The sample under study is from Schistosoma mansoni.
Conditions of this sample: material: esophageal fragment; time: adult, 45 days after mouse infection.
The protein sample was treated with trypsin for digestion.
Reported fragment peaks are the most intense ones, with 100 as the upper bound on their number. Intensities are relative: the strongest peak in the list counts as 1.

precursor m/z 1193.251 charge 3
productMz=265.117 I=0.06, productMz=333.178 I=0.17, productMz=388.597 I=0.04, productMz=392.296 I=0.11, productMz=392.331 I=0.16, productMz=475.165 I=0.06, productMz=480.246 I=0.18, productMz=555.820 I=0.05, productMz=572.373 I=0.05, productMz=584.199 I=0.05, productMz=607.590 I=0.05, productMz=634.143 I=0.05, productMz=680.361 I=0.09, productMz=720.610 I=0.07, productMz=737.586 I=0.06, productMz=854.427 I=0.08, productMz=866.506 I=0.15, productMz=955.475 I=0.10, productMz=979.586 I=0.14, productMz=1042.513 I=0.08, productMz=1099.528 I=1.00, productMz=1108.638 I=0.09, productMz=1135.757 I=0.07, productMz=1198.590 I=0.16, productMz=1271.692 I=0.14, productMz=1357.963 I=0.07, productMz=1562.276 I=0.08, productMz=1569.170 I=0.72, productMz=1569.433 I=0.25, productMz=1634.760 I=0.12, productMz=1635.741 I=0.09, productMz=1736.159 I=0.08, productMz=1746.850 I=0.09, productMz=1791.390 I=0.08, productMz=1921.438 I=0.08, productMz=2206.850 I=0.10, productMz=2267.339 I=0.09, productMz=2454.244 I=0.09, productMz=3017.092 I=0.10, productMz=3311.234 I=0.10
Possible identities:
1. AAASGPLKGILEYTEDEVVSSDFVGSTSSSIFDAK (confidence 90%)
Theoretical neutral mass: 3576.7359 Da
Share of listed intensity explained: 50%
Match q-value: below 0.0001
Precursor neutral mass: 3576.731 Da
Order not fixed by the main ion series: A1-P6, L7-I10, T14-V19, S20-F23, S30-I31, D33-K35
Explained peaks: 265.117: int(YT); 333.178: y3; 475.165: int(TEDE); 480.246: y4; 680.361: y6; 854.427: y8; 866.506: b10; 955.475: y9; 979.586: b11; 1042.513: y10; 1099.528: y11; 1108.638: b12; 1198.590: y12; 1271.692: b13; 1562.276: y29^2; 1634.760: y16